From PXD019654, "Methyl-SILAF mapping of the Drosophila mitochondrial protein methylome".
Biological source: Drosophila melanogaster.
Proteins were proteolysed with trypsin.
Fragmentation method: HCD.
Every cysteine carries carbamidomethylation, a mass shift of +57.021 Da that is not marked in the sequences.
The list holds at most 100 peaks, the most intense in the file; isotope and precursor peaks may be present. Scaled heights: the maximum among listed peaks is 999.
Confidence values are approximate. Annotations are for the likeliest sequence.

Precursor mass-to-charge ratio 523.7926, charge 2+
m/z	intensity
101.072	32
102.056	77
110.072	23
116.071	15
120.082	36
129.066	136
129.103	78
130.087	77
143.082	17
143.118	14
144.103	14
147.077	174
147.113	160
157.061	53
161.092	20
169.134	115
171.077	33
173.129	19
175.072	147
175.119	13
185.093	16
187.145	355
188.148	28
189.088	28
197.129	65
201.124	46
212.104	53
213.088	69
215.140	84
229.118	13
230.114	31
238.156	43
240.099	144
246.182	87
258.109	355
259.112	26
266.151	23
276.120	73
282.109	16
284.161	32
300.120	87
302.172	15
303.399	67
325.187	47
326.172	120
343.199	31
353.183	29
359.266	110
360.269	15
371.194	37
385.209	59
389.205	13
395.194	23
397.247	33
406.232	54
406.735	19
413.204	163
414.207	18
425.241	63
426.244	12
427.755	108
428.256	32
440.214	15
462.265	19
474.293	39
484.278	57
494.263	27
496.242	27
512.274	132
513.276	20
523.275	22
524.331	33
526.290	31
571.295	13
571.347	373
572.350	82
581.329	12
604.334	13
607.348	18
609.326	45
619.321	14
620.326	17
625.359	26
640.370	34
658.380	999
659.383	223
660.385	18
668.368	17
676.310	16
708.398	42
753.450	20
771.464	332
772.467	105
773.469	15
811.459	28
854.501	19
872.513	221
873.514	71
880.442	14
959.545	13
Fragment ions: y1-H2O 129.103; y1-NH3 130.087; a2 147.077; y1 147.113; b2-H2O 157.061; int. ST-CO 161.092; int. ST-H2O 171.077; int. IS-CO 173.129; b2 175.072; int. SP 185.093; int. TI-CO 187.145; int. TI-CO+i 188.148; int. ST 189.088; int. TI-H2O 197.129; int. IS 201.124; int. PD 213.088; int. TI 215.140; int. DL 229.118; y2 246.182; b3-H2O 258.109; b3-H2O+i 259.112; b3 276.120; int. SPD-H2O 282.109; int. STI-H2O 284.161; int. SPD 300.120; int. STI 302.172; int. PDL 326.172; y3 359.266; y3+i 360.269; b4-H2O 371.194; b4 389.205; int. ISPD 413.204; int. ISPD+i 414.207; int. PDLV 425.241; int. PDLV+i 426.244; y8-H2O^2 427.755; y8-H2O^2+i 428.256; y4 474.293; y5 571.347; y5+i 572.350; y6-H2O 640.370; y6 658.380; y6+i 659.383; y6+2i 660.385; y7-H2O 753.450; y7 771.464; y7+i 772.467; y7+2i 773.469; y8-H2O 854.501; y8 872.513; y8+i 873.514; y9 959.545
Peptide call: SSTISPDLVK
Confidence: almost certain, 99%
Modifications: none | Theoretical neutral mass: 1045.5655 Da | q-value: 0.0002 | Taxon: Drosophila melanogaster | Order not shown by the fragments: none